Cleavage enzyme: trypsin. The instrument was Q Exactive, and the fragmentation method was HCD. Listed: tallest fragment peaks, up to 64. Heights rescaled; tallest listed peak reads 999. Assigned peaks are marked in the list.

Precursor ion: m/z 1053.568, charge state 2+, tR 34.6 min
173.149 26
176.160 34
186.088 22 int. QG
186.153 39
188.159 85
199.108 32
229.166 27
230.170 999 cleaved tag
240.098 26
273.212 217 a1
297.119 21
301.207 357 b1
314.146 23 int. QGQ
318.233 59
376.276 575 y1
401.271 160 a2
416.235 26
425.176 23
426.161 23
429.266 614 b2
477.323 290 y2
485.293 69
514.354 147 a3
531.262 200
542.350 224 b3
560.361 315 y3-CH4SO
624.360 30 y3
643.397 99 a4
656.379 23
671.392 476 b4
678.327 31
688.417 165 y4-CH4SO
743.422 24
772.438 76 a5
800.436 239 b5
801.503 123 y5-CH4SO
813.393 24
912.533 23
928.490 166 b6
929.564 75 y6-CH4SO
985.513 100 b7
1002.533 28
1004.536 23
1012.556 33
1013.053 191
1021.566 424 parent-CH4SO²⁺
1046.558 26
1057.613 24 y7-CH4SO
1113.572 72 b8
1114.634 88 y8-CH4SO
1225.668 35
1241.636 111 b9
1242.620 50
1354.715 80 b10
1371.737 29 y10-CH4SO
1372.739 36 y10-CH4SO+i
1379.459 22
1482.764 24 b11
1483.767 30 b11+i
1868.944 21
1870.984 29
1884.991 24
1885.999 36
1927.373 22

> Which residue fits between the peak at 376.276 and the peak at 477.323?
Observed 101.047, residue mass 101.048, matched to threonine (T).

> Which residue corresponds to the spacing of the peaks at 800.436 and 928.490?
The peaks are 128.054 apart, matching glutamine (Q) with residue mass 128.059.

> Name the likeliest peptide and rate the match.
[TMT6plex]-AQLEEQGQQLQM[Oxidation]TK[TMT6plex] (firm)